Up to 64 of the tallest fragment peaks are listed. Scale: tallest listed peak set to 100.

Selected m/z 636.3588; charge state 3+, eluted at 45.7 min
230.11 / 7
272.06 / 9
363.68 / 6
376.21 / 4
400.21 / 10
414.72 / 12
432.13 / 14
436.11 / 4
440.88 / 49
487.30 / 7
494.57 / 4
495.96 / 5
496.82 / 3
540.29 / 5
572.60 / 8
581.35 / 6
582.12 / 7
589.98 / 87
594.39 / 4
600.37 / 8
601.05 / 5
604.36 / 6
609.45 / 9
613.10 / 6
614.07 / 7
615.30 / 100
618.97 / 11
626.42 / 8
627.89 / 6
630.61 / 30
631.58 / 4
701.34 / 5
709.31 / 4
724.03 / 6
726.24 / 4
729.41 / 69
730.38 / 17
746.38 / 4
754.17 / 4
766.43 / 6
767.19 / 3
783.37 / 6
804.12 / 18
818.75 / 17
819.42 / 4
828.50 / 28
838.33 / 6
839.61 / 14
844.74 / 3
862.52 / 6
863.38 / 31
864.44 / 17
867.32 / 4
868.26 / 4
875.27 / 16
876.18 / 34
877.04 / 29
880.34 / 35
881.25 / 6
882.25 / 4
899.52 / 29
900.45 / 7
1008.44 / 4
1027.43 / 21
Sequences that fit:
#1 (tmt)-AVSLEVAQPGPSNRPR | very high, 99%
PTMs: a TMT 6/10/11-plex tag on the N-terminus | Elemental formula: C79[13C]4H140N25[15N]O25 | Monoisotopic mass: 1906.0587 Da | Error: -2.2 ppm | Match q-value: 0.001 | Protein's organism: Homo sapiens | Precursor neutral mass: 1906.055 Da | Termini: one end was not made by the enzyme
Fragment matches: 272.06 y(2), 363.68 y(6)++, 400.21 b(2), 414.72 b(6)++, 440.88 y(8)++, 487.30 b(3), 540.29 y(10)++, 589.98 y(11)++, 600.37 b(4), 630.61 parent-H2O+++, 709.31 y(6)-NH3, 729.41 b(5), 730.38 b(5) M+1, 783.37 y(7), 804.12 y(15)++, 818.75 b(14)++, 828.50 b(6), 863.38 y(8)-NH3, 864.44 y(8)-NH3 M+1, 880.34 y(8), 881.25 y(8) M+1, 899.52 b(7), 900.45 b(7) M+1, 1008.44 y(9), 1027.43 b(8)

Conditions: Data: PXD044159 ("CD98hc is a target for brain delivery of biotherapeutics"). The sample originates from Homo sapiens. The proteins were cleaved with trypsin. Fragmentation by CID; spectra measured on Orbitrap Fusion. MS2 resolution: low (0.5 m/z tolerance).